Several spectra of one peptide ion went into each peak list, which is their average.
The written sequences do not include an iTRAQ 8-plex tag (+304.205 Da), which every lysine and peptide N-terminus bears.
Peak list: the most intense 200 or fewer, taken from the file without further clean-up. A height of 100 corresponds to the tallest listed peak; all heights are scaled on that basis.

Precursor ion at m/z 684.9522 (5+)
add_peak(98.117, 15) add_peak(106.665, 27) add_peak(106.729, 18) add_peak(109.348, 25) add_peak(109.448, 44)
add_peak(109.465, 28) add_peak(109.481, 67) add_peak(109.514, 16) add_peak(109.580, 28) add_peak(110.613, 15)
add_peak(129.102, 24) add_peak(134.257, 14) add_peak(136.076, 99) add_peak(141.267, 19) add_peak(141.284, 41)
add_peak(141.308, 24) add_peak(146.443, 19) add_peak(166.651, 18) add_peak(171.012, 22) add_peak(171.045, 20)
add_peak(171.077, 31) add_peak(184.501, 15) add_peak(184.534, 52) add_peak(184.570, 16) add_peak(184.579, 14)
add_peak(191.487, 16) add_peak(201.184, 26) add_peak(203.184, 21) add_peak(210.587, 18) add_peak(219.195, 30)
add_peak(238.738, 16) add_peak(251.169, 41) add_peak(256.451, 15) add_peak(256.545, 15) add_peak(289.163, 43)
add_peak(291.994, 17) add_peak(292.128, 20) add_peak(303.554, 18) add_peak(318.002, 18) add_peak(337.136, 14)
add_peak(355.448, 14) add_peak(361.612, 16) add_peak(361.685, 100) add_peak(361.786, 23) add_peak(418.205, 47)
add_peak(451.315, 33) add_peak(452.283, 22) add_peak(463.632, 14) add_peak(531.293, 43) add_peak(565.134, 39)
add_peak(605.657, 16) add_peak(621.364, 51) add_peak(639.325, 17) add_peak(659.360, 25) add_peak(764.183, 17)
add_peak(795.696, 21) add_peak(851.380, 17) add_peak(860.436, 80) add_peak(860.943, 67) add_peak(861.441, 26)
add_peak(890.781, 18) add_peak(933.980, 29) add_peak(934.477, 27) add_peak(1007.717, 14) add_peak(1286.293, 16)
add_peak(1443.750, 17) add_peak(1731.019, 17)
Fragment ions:
m/z 136.076: imm. Y
m/z 289.163: y3
m/z 418.205: y4
m/z 452.283: b1
m/z 531.293: y5
m/z 621.364: b5++
m/z 639.325: y13-NH3++
m/z 659.360: y6
m/z 860.436: b9++
m/z 860.943: b9++ 13C
m/z 861.441: b9++ 13C2
m/z 933.980: b10++
m/z 934.477: b10++ 13C
Assignment: FNKQDFESDFIFGVASSAYQIEGGR
Reliability: high, 90%
Chemical formula: C141[13C]14H230N38[15N]2O47; Calculated mass: 3419.7247 Da; Bonds covered: 8 of 24; Taxon: Arabidopsis thaliana; Order not fixed by the main ion series: N2-D5, F6-D9, I11-Y19, G23-R25

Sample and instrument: The sample was taken from Arabidopsis thaliana. The fragments were produced by HCD.